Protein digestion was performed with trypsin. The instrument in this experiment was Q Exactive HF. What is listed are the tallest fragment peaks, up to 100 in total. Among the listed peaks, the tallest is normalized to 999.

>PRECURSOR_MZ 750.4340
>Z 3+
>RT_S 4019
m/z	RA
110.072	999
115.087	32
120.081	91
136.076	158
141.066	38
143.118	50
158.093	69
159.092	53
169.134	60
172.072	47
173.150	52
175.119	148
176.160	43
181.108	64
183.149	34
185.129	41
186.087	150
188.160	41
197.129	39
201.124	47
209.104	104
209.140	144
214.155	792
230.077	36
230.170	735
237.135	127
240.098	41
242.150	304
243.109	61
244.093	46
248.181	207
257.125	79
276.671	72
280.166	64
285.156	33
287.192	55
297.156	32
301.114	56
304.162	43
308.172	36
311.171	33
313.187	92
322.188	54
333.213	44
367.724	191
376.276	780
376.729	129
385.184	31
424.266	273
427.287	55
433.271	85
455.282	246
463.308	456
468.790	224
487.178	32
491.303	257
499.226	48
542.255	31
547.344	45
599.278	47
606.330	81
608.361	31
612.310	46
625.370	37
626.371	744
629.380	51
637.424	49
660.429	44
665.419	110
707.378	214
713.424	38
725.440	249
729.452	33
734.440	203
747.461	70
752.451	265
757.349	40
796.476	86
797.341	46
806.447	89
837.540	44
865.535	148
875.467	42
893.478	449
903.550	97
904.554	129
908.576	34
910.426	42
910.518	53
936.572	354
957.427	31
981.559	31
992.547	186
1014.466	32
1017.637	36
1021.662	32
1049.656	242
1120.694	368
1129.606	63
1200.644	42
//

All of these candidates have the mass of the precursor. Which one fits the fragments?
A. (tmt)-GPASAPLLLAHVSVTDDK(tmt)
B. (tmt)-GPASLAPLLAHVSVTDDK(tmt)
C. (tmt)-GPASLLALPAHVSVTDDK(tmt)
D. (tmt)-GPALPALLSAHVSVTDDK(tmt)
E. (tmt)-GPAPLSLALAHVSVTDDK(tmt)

E, that is, (tmt)-GPAPLSLALAHVSVTDDK(tmt). b and y ions matched: 15 for A, 15 for B, 14 for C, 15 for D and 18 for E.

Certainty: firm, 99%
Peaks accounted for:
immonium H 110.072
whole tag 230.170
b1 287.192
internal-AHV 308.172
internal-LAH 322.188
y1 376.276
a3 427.287
b3 455.282
y2 491.303
y3 606.330
b11²⁺ 629.380
a5 637.424
b5 665.419
y4 707.378
b13-H2O²⁺ 713.424
b6-H2O 734.440
b6 752.451
y5 806.447
a7 837.540
b7 865.535
y6-H2O 875.467
y6 893.478
a8 908.576
b8 936.572
y7 992.547
a9 1021.662
b9 1049.656
b10 1120.694
y8 1129.606
y9 1200.644